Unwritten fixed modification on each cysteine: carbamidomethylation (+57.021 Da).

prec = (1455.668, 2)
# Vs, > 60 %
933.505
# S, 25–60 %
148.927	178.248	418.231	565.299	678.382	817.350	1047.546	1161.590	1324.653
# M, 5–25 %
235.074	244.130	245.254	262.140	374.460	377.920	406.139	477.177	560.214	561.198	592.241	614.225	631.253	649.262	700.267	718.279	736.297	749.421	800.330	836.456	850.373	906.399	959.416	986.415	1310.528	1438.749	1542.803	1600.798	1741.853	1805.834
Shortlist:
#1 TAAM(diox)GNASVAAEGM(ox)YLYNNPSALFGVDK (confidence 0.85)
#2 anything else (confidence 0.15)
Modifications: dioxidation on M4 and oxidation on M14
Molecular formula: C125H192N32O44S2
Monoisotopic mass: 2909.3212 Da
Matched intensity: 70%
Bonds covered: 15 of 27
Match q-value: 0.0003
Neutral mass: 2909.321 Da
Annotation: int AM(diox) (235.074), b3 (244.130), y2 (262.140), int AM(diox)GN (406.139), y4 (418.231), b6-H2O (560.214), b6-NH3 (561.198), y5 (565.299), b7-H2O (631.253), b7 (649.262), y6 (678.382), b8-H2O (718.279), b8 (736.297), y7 (749.421), b9-H2O (817.350), y8 (836.456), b10 (906.399), y9 (933.505), y10 (1047.546), y11 (1161.590), b14 (1310.528), y12 (1324.653), y14 (1600.798)

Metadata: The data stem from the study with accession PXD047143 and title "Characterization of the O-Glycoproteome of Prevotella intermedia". Sample source (organism): Prevotella intermedia ATCC 25611 = DSM 20706. Protease for the digest: trypsin. Measured on Orbitrap Fusion Lumos.